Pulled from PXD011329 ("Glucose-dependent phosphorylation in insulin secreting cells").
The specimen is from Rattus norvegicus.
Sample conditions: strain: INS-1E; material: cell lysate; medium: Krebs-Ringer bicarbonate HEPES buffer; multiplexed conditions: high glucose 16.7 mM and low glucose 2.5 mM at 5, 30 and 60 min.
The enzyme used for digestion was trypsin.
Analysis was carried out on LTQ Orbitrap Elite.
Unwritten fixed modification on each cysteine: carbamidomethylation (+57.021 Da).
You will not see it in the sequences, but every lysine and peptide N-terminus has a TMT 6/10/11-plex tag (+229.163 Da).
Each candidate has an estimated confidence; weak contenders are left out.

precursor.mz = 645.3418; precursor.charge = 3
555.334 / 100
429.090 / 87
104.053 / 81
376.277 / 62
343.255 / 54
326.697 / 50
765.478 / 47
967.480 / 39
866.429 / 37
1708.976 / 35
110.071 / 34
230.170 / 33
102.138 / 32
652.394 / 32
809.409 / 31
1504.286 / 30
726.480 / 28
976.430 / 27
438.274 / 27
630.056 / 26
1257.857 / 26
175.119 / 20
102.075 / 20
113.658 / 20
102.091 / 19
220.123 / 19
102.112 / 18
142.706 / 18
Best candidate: IPDPLMATGNEMFIR
Reliability: very high
Chemical formula: C83[13C]4H141N20[15N]O24S2 | Monoisotopic mass: 1933.0004 Da | Bonds covered: 8 of 14 | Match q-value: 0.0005 | Protein: Metalloendopeptidase (Tll1, D3Z8U5) | Location: 853-867 | Observed mass: 1933.004 Da
Marked peaks:
m/z 104.05: imm. M
m/z 175.12: y1
m/z 343.26: b1
m/z 555.33: b3
m/z 652.39: b4
m/z 765.48: b5
m/z 809.41: y6
m/z 866.43: y7
m/z 967.48: y8